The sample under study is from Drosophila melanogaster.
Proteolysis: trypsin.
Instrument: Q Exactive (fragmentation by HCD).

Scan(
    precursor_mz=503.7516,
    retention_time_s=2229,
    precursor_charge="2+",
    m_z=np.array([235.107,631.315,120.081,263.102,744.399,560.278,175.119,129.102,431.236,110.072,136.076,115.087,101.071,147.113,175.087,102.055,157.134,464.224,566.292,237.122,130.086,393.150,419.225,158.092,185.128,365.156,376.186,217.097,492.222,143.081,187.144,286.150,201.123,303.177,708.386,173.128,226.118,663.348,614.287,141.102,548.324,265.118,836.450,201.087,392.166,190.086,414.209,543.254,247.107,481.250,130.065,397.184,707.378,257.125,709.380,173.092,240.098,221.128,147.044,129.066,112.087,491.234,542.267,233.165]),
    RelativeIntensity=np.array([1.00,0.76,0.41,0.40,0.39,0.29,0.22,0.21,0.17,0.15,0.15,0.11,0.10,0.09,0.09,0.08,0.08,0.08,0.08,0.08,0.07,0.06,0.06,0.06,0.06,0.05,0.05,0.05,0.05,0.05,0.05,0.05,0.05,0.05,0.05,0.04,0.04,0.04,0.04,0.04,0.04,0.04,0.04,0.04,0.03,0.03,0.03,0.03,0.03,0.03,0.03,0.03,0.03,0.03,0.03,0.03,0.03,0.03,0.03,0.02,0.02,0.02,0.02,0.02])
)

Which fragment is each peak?
mz,ion
175.12,y1
303.18,y2
431.24,y3
560.28,y4
631.32,y5
744.40,y6
263.10,b2
376.19,b3
158.09,y1-NH3
286.15,y2-NH3
414.21,y3-NH3
542.27,y4-H2O
543.25,y4-NH3
614.29,y5-NH3
235.11,a2
157.13,int(LA-CO)
173.09,int(AE-CO)
185.13,int(LA)
201.09,int(AE)
257.13,int(QQ)
101.07,immonium Q
102.06,immonium E
112.09,immonium R-NH3
120.08,immonium F

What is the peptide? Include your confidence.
{"DFLAEQQR": "99%"}

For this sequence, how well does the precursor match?
+0.7 ppm, based on a calculated m/z of 503.7513.

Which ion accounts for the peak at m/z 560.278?
For m/z 560.278, the assignment is y4: the last 4 residues (EQQR), charge 1+.